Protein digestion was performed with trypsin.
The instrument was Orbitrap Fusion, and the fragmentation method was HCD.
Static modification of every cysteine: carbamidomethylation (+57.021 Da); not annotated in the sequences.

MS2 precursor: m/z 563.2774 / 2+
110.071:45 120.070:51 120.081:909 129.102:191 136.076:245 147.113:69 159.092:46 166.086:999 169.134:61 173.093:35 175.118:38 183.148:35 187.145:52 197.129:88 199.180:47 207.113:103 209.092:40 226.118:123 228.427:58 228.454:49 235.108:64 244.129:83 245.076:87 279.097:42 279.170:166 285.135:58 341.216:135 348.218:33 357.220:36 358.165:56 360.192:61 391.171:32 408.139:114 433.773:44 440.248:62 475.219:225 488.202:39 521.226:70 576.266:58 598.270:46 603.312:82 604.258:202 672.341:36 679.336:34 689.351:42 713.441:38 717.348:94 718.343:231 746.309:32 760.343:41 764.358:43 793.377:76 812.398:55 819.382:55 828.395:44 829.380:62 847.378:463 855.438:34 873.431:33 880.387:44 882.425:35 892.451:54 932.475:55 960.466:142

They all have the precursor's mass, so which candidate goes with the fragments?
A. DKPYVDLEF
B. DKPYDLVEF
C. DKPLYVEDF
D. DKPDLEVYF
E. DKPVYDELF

E, which is DKPVYDELF. Matched b and y ions stand at 6 for A, 4 for B, 4 for C, 4 for D and 9 for E.

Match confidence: 99%
Peak annotations:
y1 166.086
y2 279.170
y7 882.425
b2 244.129
b4 440.248
b5 603.312
b6 718.343
b7 847.378
b8 960.466
b2-H2O 226.118
b7-H2O 829.380
a7 819.382
a8 932.475
internal PV-CO 169.134
internal PV 197.129
internal DE 245.076
internal YD 279.097
internal PVY 360.192
internal YDE 408.139
internal PVYD 475.219
internal YDEL 521.226
internal PVYDE 604.258
internal PVYDEL 717.348
imm(F) 120.081
imm(Y) 136.076